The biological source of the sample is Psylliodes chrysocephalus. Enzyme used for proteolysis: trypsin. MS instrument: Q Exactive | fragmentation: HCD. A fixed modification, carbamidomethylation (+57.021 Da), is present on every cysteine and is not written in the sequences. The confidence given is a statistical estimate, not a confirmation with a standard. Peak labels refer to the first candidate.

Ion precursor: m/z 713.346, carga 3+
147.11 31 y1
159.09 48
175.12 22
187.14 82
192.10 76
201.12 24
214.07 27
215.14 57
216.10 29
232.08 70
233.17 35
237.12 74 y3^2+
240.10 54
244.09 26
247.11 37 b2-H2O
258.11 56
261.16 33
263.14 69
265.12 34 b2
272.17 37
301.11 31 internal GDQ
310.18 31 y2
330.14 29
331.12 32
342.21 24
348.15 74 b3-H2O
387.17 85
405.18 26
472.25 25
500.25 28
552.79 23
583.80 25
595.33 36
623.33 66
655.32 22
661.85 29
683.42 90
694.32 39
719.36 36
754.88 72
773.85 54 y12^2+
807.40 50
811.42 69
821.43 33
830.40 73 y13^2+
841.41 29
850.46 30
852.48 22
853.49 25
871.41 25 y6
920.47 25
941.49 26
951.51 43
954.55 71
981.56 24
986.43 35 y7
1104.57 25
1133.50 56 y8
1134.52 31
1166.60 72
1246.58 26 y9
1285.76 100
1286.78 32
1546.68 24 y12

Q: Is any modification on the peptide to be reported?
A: The answer is no.

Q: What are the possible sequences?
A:
* YTTIIGDQLFDNHFYYK [0.99]

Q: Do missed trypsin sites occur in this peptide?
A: No site was missed.

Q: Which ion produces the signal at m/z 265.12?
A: m/z 265.12 = b2; the first 2 residues (YT), charge 1+.

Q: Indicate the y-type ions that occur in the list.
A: y1, y2, y3, y6, y7, y8, y9, y12 and y13.

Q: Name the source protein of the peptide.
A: Uncharacterized protein (PSYICH_LOCUS10808, A0A9P0GJ84), residues 274 to 290.